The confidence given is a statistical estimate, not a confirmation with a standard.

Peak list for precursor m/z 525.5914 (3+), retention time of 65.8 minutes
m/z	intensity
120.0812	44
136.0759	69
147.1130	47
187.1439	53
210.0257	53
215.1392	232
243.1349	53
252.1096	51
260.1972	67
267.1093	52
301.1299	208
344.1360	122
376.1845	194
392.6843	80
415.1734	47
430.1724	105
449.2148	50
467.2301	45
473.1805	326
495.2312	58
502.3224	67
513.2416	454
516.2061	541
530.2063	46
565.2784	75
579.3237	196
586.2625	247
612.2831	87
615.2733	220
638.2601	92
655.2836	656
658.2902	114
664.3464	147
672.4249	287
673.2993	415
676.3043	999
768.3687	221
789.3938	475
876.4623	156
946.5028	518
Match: [+43.0058]-YHEISIIYHNDK
Posterior probability: 85%
Modified residues: carbamylation on the N-terminus | Calculated mass: 1573.7525 Da | Precursor mass error: -0.1 ppm | Share of listed intensity explained: 63% | Residues whose order the peaks leave open: Y1-H2, N10-D11
Matched peaks: 147.1130 = y1 +K; 376.1845 = y3 +ND; 513.2416 = y4 +H; 676.3043 = y5 +Y; 789.3938 = y6 +I; 344.1360 = b2 +[+43.0058]-YH; 473.1805 = b3 +E; 586.2625 = b4 +I; 673.2993 = b5 +S; 495.2312 = y4-H2O; 658.2902 = y5-H2O; 655.2836 = b5-H2O; 768.3687 = b6-H2O; 215.1392 = EI-CO internal; 243.1349 = EI internal; 252.1096 = HN internal; 267.1093 = HE internal; 301.1299 = YH internal; 415.1734 = YHN internal; 136.0759 = Y immonium

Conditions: Species sampled: Homo sapiens. Experimental condition: clinical group: ovarian cancer metastasis; extract: ECM enrichment, urea solubilization, trypsin digest. Proteins were subjected to digestion with trypsin. MS used: Q Exactive.